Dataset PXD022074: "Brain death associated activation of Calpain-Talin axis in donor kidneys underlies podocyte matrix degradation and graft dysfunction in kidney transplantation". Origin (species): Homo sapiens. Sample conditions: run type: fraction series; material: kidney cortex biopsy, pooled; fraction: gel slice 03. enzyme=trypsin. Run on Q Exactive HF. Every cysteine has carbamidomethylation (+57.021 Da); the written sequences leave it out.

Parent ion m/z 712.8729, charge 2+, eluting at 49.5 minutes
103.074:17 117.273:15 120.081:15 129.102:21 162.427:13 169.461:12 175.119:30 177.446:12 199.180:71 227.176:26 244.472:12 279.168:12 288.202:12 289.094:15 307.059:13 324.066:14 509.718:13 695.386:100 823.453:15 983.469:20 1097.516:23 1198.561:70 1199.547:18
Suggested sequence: ILTNCQPYFIR
Estimated confidence: 0.99
Alternative assignments: none
Chemical formula: C65H101N17O17S
Theoretical neutral mass: 1423.7282 Da
Precursor mass error: +2.1 ppm
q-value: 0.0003
Taxon: Homo sapiens
Measured neutral mass: 1423.731 Da
Residues whose order the peaks leave open: P7-F9
Annotated peaks:
immonium F: 120.081
y1: 175.119
a2: 199.180
b2: 227.176
y2: 288.202
int. CQ: 289.094
y5: 695.386
y6: 823.453
y7: 983.469
y8: 1097.516
y9: 1198.561